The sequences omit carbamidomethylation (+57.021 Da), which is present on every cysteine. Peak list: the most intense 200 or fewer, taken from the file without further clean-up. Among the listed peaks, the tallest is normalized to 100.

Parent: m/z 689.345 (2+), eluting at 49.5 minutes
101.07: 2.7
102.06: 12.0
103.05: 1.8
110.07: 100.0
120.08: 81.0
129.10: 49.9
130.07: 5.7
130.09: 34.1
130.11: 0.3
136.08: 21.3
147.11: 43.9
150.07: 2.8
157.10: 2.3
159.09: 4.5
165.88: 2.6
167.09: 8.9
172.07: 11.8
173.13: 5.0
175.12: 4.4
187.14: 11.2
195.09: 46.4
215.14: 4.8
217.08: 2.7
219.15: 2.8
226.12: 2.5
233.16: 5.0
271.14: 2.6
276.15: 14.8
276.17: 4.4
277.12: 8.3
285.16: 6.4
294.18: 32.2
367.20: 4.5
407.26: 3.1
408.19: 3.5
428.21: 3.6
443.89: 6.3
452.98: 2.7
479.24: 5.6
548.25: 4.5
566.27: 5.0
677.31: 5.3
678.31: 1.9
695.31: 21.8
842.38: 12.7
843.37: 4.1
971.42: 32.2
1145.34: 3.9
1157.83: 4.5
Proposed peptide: HGVNASEFEIFK (prob. 0.99)
Backbone bonds with an ion: 9 of 11 | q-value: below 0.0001
Ion assignments:
immonium E	102.06
immonium H	110.07
immonium F	120.08
y1-H2O	129.10
y1-NH3	130.09
y1-H2O M+1	130.11
y1	147.11
internal-GV	157.10
a2	167.09
b2	195.09
internal-SE	217.08
internal-GVN	271.14
b3-H2O	276.15
y2-H2O	276.17
internal-EF	277.12
internal-VNA	285.16
y2	294.18
y3	407.26
b4	408.19
b5	479.24
b6-H2O	548.25
b6	566.27
b7-H2O	677.31
b7-H2O M+1	678.31
b7	695.31
b8	842.38
b9	971.42

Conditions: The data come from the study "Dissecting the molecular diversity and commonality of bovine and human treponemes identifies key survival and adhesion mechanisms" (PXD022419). Enzymatic digestion was performed using trypsin. MS instrument: Q Exactive.